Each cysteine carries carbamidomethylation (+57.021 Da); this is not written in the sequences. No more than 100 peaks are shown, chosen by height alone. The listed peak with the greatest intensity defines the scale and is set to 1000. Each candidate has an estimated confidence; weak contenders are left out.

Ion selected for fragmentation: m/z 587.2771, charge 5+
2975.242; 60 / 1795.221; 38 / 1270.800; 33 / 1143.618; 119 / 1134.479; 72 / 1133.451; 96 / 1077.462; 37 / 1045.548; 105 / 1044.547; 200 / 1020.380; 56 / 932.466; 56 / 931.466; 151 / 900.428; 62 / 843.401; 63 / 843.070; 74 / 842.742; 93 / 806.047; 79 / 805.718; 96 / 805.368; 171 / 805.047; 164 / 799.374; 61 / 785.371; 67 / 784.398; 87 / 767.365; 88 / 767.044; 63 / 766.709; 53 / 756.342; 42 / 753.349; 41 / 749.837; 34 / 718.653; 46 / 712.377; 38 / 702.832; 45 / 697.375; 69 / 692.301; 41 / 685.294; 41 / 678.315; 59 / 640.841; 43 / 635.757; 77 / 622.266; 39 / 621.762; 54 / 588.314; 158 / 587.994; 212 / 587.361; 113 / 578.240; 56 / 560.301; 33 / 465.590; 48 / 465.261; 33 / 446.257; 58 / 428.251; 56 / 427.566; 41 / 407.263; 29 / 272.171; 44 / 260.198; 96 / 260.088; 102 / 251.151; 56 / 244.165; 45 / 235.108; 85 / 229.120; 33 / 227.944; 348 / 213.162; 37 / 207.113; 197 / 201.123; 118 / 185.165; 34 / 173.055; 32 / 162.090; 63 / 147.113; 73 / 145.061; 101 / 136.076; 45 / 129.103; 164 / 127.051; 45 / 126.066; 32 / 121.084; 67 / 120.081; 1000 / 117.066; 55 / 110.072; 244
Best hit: FSGDLDDQTCREDLHVLFSNHGEIK
Chance of being right: 0.99
Monoisotopic mass: 2931.3457 Da
Precursor error: +1.2 ppm
Intensity explained: 61%
Cleavages seen: 14 of 24
Residues the ladder does not order: F1-S2, G3-D4, D7-D13, N20-H21, G22-E23
Peak labels: y_1 (147.113), y_2 (260.198), y_4 (446.257), y_6 (697.375), y_7 (784.398), y_8 (931.466), y_9 (1044.547), y_10 (1143.618), y_11²⁺ (640.841), y_11³⁺ (427.566), y_12³⁺ (465.261), y_19³⁺ (766.709), y_20³⁺ (805.047), y_21³⁺ (842.742), b_2 (235.108), y_1-H2O (129.103), y_4-H2O (428.251), y_7-NH3 (767.365), a_2 (207.113), int SG-CO (117.066), int SG-H2O (127.051), int SG (145.061), int GD (173.055), int VL-CO (185.165), int DL-CO (201.123), int VL (213.162), int DL (229.120), int LH (251.151), int SGD (260.088), H immonium (110.072), F immonium (120.081), F immonium 13C (121.084), y_19³⁺ 13C (767.044), y_21³⁺ 13C (843.070), y_21³⁺ 13C2 (843.401), y_8 13C (932.466), y_9 13C (1045.548)

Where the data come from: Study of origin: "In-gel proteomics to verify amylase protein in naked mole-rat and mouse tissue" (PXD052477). Species in the dataset: Mus musculus and Heterocephalus glaber. Recorded for this sample: extract: in-gel tryptic digest. Protease used: trypsin. Recorded with HCD fragmentation (instrument: Orbitrap Exploris 480).